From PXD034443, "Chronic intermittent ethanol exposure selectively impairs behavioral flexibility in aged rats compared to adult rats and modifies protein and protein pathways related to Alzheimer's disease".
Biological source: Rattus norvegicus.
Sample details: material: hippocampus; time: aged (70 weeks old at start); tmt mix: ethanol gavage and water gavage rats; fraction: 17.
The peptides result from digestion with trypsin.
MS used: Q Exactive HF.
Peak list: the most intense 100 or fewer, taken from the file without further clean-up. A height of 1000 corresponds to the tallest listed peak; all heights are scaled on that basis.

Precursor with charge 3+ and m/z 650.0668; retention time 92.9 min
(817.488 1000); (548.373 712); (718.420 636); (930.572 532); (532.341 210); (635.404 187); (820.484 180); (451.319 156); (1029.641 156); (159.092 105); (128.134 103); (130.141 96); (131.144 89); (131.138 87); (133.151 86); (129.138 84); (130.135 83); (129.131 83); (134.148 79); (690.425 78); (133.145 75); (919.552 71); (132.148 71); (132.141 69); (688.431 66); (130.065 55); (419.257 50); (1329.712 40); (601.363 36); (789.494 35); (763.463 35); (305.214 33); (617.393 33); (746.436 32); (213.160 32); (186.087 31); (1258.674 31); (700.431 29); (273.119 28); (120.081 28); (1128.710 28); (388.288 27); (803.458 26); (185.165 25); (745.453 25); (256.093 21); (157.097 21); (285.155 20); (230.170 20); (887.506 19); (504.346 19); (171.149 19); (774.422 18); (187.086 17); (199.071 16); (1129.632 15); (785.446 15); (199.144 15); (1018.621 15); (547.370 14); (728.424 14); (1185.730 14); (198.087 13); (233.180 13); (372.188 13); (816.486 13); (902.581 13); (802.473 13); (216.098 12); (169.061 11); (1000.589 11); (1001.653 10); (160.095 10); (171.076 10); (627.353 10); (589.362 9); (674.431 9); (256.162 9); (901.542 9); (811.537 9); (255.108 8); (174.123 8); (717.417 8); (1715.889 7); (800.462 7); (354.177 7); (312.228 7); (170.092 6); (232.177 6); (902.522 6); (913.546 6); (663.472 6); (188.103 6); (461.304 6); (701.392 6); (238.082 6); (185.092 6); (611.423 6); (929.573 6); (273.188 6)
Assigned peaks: 451.319 y(1) +K[+304.2071] | 548.373 y(2) +P | 635.404 y(3) +S | 763.463 y(4) +Q | 820.484 y(5) +G | 919.552 y(6) +V | 1018.621 y(7) +V | 419.257 b(1) +[+304.2071]-N | 532.341 b(2) +L | 718.420 b(3) +W | 817.488 b(4) +V | 930.572 b(5) +L | 1029.641 b(6) +V | 1128.710 b(7) +V | 1185.730 b(8) +G | 617.393 y(3)-H2O | 745.453 y(4)-H2O | 746.436 y(4)-NH3 | 802.473 y(5)-H2O | 803.458 y(5)-NH3 | 901.542 y(6)-H2O | 902.522 y(6)-NH3 | 701.392 b(3)-NH3 | 800.462 b(4)-NH3 | 913.546 b(5)-NH3 | 504.346 a(2) | 690.425 a(3) | 789.494 a(4) | 902.581 a(5) | 157.097 int(VG) | 171.149 int(VV-CO) | 185.092 int(SP) | 185.165 int(VL-CO) | 186.087 int(GQ) | 188.103 int(QS-CO) | 198.087 int(QS-H2O) | 199.144 int(VV) | 213.160 int(VL) | 216.098 int(QS) | 255.108 int(GQS-H2O) | 273.119 int(GQS) | 285.155 int(VGQ) | 312.228 int(VLV) | 372.188 int(VGQS) | 159.092 immonium W | 305.214 whole tag | 128.134 reporter | 129.131 reporter | 129.138 reporter | 130.135 reporter | 130.141 reporter | 131.138 reporter | 131.144 reporter | 132.141 reporter | 132.148 reporter | 133.145 reporter | 133.151 reporter | 134.148 reporter | 160.095 immonium W iso1
Peptide matches:
1. [+304.2071]-NLWVLVVGQSPK[+304.2071] (0.99)
Modifications: a TMTpro tag on the N-terminus and a TMTpro tag on K12
Elemental formula: C79[13C]14H152N18[15N]4O22
Calculated monoisotopic mass: 1947.1803 Da
Matched intensity: 89%
Backbone bonds with an ion: 11 of 11
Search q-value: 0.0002
Source protein: Carboxypeptidase M (Cpm, A6IGT0)
Residues: 56-67
Observed mass: 1947.179 Da
Order not fixed by the main ion series: none